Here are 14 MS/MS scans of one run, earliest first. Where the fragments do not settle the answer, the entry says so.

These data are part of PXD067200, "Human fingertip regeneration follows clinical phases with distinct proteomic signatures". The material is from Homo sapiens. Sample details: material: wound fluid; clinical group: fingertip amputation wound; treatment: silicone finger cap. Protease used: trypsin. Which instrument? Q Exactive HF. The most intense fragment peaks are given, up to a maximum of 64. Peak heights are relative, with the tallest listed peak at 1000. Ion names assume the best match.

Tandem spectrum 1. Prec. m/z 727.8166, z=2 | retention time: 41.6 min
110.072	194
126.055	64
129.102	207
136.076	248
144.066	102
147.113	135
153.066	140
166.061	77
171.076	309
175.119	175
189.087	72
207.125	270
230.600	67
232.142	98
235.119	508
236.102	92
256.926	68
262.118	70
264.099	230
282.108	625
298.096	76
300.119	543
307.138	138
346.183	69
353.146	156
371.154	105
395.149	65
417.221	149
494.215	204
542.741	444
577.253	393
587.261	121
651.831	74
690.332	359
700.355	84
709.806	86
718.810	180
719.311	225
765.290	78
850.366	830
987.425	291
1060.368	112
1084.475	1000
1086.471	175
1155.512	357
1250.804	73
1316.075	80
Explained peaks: {"110.072": "H immonium", "144.066": "a1", "175.119": "y1", "207.125": "int PH-CO", "232.142": "y2", "235.119": "int PH", "282.108": "b2-H2O", "298.096": "int HC(cam)", "300.119": "b2", "346.183": "y3", "353.146": "b3-H2O", "371.154": "b3", "395.149": "int PHC(cam)", "417.221": "y4", "494.215": "y8++", "542.741": "y9++", "577.253": "y5", "587.261": "b5-H2O", "690.332": "y6", "718.810": "prec-H2O++", "719.311": "prec-NH3++", "765.290": "b6", "850.366": "y7", "987.425": "y8", "1084.475": "y9", "1155.512": "y10"}
Peptide call: (ac)-EQAPHC(cam)IC(cam)ANGR
Confidence: 70%

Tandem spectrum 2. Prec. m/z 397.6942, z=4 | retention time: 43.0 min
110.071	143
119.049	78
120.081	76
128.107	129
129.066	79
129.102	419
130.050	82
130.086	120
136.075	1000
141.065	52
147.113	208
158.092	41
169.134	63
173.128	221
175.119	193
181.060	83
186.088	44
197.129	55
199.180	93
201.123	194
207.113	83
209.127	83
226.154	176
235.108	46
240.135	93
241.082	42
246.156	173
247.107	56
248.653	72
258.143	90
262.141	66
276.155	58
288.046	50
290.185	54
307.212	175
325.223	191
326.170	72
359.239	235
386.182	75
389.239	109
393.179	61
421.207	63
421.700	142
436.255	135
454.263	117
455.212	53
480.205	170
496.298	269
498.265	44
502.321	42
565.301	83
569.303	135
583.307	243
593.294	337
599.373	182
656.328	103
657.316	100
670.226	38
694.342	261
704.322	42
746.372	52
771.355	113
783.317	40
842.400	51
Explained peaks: {"110.071": "H immonium", "136.075": "Y immonium", "158.092": "y1-NH3", "169.134": "int PV-CO", "175.119": "y1", "197.129": "int PV", "207.113": "int YA-CO", "209.127": "b2-NH3", "226.154": "b2", "235.108": "int YA", "246.156": "y2", "248.653": "y4++", "307.212": "b3-H2O", "325.223": "b3", "326.170": "int PVE", "359.239": "y3", "386.182": "y6++", "421.700": "y7++", "436.255": "b4-H2O", "454.263": "b4", "455.212": "int PVEE", "496.298": "y4", "565.301": "b5-H2O", "583.307": "b5", "656.328": "y5", "746.372": "b6", "771.355": "y6", "842.400": "y7"}
Peptide call: KPVEEYAN(deam)C(cam)HLAR
Confidence: 90%

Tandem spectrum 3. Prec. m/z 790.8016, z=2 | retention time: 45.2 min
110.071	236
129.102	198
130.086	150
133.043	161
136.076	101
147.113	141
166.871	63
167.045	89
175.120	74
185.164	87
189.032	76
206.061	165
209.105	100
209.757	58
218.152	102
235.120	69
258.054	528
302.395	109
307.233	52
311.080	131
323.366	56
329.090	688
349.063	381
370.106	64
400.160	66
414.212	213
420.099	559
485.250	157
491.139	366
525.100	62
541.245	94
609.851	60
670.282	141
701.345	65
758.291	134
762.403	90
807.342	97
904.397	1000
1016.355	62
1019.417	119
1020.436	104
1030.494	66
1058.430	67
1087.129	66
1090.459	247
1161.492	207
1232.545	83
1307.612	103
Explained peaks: {"110.071": "H immonium", "129.102": "y1-H2O", "130.086": "y1-NH3", "133.043": "C(cam) immonium", "136.076": "Y immonium", "147.113": "y1", "189.032": "b1", "218.152": "y2", "235.120": "int PH", "349.063": "b2", "420.099": "b3", "491.139": "b4", "541.245": "y4", "670.282": "y5", "758.291": "int PHEC(cam)YA", "807.342": "y6", "904.397": "y7", "1019.417": "y8", "1090.459": "y9", "1161.492": "y10", "1232.545": "y11"}
Peptide call: (fo)-C(cam)C(cam)AAADPHEC(cam)YAK
Confidence: 90%

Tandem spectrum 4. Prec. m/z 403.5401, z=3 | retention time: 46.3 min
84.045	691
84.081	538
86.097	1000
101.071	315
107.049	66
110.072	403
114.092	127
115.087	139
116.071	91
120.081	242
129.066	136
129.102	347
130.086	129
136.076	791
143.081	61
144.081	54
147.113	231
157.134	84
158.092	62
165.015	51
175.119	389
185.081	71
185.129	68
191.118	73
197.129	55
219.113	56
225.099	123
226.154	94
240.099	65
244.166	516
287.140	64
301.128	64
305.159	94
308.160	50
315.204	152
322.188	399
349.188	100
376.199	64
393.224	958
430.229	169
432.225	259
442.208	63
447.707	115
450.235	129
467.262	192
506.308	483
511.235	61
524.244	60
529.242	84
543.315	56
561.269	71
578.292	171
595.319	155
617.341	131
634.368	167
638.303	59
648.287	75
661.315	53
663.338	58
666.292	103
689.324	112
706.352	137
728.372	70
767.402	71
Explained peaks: {"84.081": "K-NH3 immonium", "86.097": "L/I immonium", "110.072": "H immonium", "114.092": "a1", "129.102": "y1-H2O", "130.086": "y1-NH3", "136.076": "Y immonium", "147.113": "y1", "226.154": "y2-H2O", "244.166": "y2", "287.140": "b2-H2O", "315.204": "y3", "430.229": "y4", "442.208": "b3", "447.707": "b7++", "511.235": "b4-H2O", "529.242": "b4", "543.315": "y5", "638.303": "a5", "648.287": "b5-H2O", "663.338": "y6-NH3", "666.292": "b5", "767.402": "y7"}
Peptide call: (fo)-IYHSHIDAPK
Confidence: 80%

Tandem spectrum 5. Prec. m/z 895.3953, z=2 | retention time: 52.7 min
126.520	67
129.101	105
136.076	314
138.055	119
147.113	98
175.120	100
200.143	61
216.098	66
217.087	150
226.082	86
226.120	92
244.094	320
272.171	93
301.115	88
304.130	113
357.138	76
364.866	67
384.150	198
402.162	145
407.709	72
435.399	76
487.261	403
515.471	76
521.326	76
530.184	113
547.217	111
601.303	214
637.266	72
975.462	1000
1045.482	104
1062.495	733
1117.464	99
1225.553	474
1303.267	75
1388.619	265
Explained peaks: {"136.076": "Y immonium", "175.120": "y1", "216.098": "a2", "226.082": "b2-H2O", "226.120": "int PQ", "244.094": "b2", "301.115": "b3", "384.150": "b4-H2O", "402.162": "b4", "487.261": "y4", "547.217": "b5-H2O", "601.303": "y5", "975.462": "y8", "1045.482": "y9-NH3", "1062.495": "y9", "1225.553": "y10", "1388.619": "y11"}
Peptide call: NEGTYYSPNYNPQSR
Confidence: 99%

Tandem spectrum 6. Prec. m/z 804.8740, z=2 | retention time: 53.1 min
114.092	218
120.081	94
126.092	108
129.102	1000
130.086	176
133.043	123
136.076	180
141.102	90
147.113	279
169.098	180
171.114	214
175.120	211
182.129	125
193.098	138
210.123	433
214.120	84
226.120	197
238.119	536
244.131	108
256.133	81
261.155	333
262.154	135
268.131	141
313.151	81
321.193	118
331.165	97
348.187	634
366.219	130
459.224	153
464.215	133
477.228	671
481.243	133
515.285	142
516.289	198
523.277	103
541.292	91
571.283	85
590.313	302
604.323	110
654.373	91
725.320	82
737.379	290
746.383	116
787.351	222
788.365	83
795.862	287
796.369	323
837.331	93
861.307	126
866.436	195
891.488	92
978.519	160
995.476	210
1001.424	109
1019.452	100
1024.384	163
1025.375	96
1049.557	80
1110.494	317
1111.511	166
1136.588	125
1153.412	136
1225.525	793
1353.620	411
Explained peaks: {"114.092": "a1", "120.081": "F immonium", "129.102": "y1-H2O", "130.086": "y1-NH3", "147.113": "y1", "238.119": "b2-H2O", "244.131": "y2-NH3", "256.133": "b2", "261.155": "y2", "331.165": "y3-NH3", "348.187": "y3", "366.219": "b3-H2O", "459.224": "y4-H2O", "477.228": "y4", "481.243": "b4-H2O", "590.313": "y5", "725.320": "b6-H2O", "737.379": "y6", "795.862": "prec-H2O++", "796.369": "prec-NH3++", "866.436": "y7", "995.476": "y8", "1001.424": "b8-H2O", "1019.452": "b8", "1110.494": "y9", "1225.525": "y10", "1353.620": "y11"}
Peptide call: (ac)-VNKDDEEFIESNK
Confidence: 70%
Other contenders: VNK(ac)DDEEFIESNK, probability 20%
Localization is not certain.

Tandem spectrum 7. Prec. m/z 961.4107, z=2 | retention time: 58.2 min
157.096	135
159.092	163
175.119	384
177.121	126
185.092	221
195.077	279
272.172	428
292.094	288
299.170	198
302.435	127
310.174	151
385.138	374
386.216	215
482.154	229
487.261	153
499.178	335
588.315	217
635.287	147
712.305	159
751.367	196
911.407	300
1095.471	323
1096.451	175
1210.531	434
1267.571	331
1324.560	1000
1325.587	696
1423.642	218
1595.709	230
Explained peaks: {"157.096": "int VG", "159.092": "W immonium", "175.119": "y1", "195.077": "b2-NH3", "272.172": "y2", "385.138": "int PDGD", "386.216": "y3", "482.154": "b5-NH3", "487.261": "y4", "499.178": "b5", "588.315": "y5", "751.367": "y6", "911.407": "y7", "1095.471": "y8-H2O", "1096.451": "y8-NH3", "1210.531": "y9", "1267.571": "y10", "1324.560": "y11", "1423.642": "y12", "1595.709": "y14"}
Peptide call: NPDGDVGGPW(ox)C(cam)YTTNPR
Confidence: 65%
Other contenders: NPDGDVGGP(ox)WC(cam)YTTNPR, probability 10%
Localization is not certain.

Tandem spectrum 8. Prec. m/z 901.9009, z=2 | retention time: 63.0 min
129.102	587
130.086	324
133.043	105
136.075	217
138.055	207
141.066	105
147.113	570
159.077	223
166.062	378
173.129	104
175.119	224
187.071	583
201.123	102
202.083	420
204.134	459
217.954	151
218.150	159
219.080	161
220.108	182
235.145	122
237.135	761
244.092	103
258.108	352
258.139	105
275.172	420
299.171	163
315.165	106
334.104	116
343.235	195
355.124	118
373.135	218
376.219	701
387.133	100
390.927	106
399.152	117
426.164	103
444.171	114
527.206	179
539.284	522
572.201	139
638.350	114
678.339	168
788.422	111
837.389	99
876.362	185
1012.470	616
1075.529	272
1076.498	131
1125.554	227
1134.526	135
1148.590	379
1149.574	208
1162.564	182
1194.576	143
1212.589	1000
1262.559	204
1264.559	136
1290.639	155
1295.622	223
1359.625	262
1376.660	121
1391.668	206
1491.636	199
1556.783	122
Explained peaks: {"129.102": "y1-H2O", "130.086": "y1-NH3", "136.075": "Y immonium", "147.113": "y1", "159.077": "a2", "173.129": "int SL-CO", "187.071": "b2", "201.123": "int SL", "204.134": "y2", "219.080": "int AM(ox)", "258.108": "b3", "275.172": "y3", "334.104": "int DAM(ox)", "355.124": "b4-H2O", "373.135": "b4", "376.219": "y4", "426.164": "b5-H2O", "444.171": "b5", "527.206": "b6-CH4SO", "539.284": "y5", "638.350": "y6", "1012.470": "y10", "1125.554": "y11", "1194.576": "y12-H2O", "1212.589": "y12", "1295.622": "y13-CH4SO", "1359.625": "y13"}
Peptide call: GEADAM(ox)SLD(-h2o)GGYVYTAGK
Confidence: 85%

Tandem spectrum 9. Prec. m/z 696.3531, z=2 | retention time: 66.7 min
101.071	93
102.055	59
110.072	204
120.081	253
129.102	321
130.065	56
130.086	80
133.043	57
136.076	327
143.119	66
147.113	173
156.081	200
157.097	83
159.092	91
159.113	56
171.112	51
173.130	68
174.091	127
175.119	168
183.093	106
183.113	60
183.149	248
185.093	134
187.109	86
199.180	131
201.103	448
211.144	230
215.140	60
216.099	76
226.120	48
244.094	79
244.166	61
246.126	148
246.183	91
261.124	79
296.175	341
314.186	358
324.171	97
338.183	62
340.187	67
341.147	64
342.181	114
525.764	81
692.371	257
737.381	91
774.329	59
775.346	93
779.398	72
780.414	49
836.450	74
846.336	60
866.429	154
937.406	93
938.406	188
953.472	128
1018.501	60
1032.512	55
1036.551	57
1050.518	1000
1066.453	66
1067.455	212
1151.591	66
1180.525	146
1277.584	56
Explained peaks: {"136.076": "Y immonium", "159.092": "W immonium", "175.119": "y1", "201.103": "a1", "314.186": "a2", "324.171": "b2-H2O", "338.183": "y2", "342.181": "b2", "525.764": "y10++", "692.371": "y6", "779.398": "y7", "866.429": "y8", "953.472": "y9", "1032.512": "y10-H2O", "1050.518": "y10"}
Peptide call: (ac)-WLPSSSPVTGYR
Confidence: 85%

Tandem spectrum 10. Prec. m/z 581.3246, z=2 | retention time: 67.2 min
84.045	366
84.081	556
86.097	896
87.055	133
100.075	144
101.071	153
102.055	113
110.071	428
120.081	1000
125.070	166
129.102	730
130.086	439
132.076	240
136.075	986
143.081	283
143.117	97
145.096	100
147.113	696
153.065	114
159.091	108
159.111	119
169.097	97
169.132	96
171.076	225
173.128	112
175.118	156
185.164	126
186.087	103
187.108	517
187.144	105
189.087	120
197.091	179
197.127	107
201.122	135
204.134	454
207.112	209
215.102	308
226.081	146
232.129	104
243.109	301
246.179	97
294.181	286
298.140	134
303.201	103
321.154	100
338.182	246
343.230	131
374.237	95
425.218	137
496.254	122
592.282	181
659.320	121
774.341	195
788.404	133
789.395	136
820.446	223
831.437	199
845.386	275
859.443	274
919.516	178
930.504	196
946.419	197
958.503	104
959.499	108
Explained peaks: {"84.081": "K-NH3 immonium", "120.081": "F immonium", "129.102": "y1-H2O", "130.086": "y1-NH3", "136.075": "Y immonium", "147.113": "y1", "187.108": "y2-NH3", "204.134": "y2", "303.201": "y3", "374.237": "y4", "592.282": "b4", "788.404": "b6", "859.443": "b7", "958.503": "b8", "959.499": "b8 M+1"}
Peptide call: (fo)-RPYFPVAVGK
Confidence: 65%

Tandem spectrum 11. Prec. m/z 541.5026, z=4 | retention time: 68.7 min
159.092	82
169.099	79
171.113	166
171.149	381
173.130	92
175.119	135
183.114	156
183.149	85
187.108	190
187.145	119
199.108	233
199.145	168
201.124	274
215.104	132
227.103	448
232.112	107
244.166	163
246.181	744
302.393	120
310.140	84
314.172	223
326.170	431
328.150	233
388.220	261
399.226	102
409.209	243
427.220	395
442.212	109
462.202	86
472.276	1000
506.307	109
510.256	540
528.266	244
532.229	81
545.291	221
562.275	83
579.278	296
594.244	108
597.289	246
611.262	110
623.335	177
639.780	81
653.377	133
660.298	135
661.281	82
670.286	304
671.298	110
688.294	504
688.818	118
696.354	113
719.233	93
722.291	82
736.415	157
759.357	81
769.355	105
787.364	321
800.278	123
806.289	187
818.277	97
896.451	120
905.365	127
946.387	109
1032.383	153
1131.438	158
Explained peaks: {"169.099": "int VS-H2O", "171.113": "a2", "171.149": "int VV-CO", "173.130": "int VT-CO", "183.114": "int VT-H2O", "187.108": "int VS", "199.108": "b2", "199.145": "int VV", "201.124": "int VT", "215.104": "int VD", "227.103": "int PE", "246.181": "y2", "310.140": "b3-H2O", "314.172": "int VVD", "326.170": "int PEV", "328.150": "b3", "399.226": "a4", "409.209": "b4-H2O", "427.220": "b4", "472.276": "y4", "510.256": "b5-H2O", "528.266": "b5", "611.262": "y5", "660.298": "a6", "670.286": "b6-H2O", "688.294": "b6", "688.818": "y12++", "722.291": "y6-H2O", "769.355": "b7-H2O", "787.364": "b7", "946.387": "y8-H2O"}
Peptide call: TPEVTC(cam)VVVDVSHEDPEVK with an aluminium ion in place of three protons (+23.958 Da); the site is not settled
Confidence: 90%

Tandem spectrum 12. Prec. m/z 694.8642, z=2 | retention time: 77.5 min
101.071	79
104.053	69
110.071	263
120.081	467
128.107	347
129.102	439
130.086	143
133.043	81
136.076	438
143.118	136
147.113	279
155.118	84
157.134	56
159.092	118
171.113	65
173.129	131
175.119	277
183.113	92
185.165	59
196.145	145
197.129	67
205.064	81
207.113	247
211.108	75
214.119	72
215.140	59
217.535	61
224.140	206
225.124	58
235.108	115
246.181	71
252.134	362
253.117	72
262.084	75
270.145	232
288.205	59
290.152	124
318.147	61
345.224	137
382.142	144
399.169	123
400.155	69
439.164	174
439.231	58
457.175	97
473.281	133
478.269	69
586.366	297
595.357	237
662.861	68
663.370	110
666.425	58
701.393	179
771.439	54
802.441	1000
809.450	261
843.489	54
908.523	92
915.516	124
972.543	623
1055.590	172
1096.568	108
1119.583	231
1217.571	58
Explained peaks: {"101.071": "Q immonium", "104.053": "M immonium", "128.107": "a1", "143.118": "int GI-CO", "171.113": "int GI", "175.119": "y1", "197.129": "int IT-H2O", "205.064": "int M(ox)G", "215.140": "int IT", "252.134": "b2-H2O", "253.117": "b2-NH3", "262.084": "int NM(ox)", "270.145": "b2", "288.205": "y2", "318.147": "int M(ox)GI", "345.224": "y3", "399.169": "b3-H2O", "400.155": "b3-NH3", "457.175": "b4-NH3", "473.281": "y4", "478.269": "y9-NH3++", "586.366": "y5", "662.861": "prec-CH4SO++", "701.393": "y6", "802.441": "y7", "915.516": "y8", "972.543": "y9", "1055.590": "y10-CH4SO", "1119.583": "y10"}
Peptide call: (ac)-LNM(ox)GITDLQGLR
Confidence: 25%

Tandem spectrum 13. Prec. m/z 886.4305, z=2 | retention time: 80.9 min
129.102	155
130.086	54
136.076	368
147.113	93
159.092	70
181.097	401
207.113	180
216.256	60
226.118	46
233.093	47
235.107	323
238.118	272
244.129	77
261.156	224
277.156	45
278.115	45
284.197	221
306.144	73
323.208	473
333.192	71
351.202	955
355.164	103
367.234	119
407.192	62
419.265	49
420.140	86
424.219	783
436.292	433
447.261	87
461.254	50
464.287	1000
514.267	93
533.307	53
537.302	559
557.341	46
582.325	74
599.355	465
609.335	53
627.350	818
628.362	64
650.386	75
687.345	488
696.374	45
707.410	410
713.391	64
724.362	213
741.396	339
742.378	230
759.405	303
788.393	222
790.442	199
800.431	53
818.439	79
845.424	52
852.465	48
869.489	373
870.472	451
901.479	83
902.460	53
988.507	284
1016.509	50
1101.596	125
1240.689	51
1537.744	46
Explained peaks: {"129.102": "y1-H2O", "130.086": "y1-NH3", "136.076": "Y immonium", "147.113": "y1", "159.092": "W immonium", "207.113": "a2", "235.107": "b2", "306.144": "b3", "333.192": "y2", "461.254": "y3", "687.345": "y5", "788.393": "y6", "901.479": "y7", "988.507": "y8", "1101.596": "y9", "1537.744": "y13"}
Peptide call: YAASS(fo)YLSLTPEQWK
Confidence: 50%
Other contenders: YAAS(fo)SYLSLTPEQWK, probability 40%
Localization is not certain.

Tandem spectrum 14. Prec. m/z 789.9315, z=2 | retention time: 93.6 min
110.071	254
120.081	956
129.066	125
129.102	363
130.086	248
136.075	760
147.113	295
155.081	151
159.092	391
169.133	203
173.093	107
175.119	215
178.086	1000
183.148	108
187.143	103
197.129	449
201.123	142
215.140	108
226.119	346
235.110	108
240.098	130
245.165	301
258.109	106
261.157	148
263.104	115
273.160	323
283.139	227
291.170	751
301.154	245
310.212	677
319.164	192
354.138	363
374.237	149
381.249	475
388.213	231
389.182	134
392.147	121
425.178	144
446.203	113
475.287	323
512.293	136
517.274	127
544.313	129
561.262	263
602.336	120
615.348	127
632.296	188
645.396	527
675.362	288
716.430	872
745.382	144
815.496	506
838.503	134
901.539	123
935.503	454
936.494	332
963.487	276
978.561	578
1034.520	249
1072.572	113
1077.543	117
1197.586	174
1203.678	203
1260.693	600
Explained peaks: {"129.102": "y1-H2O", "130.086": "y1-NH3", "136.075": "Y immonium", "147.113": "y1", "178.086": "a1", "283.139": "int GPQ", "291.170": "a2", "301.154": "b2-H2O", "319.164": "b2", "374.237": "y3", "389.182": "int PQY", "446.203": "int GPQY", "475.287": "y4", "602.336": "y11++", "645.396": "y6", "716.430": "y7", "815.496": "y8", "978.561": "y9", "1203.678": "y11", "1260.693": "y12"}
Peptide call: (ac)-YLGPQYVAGITNLK
Confidence: 75%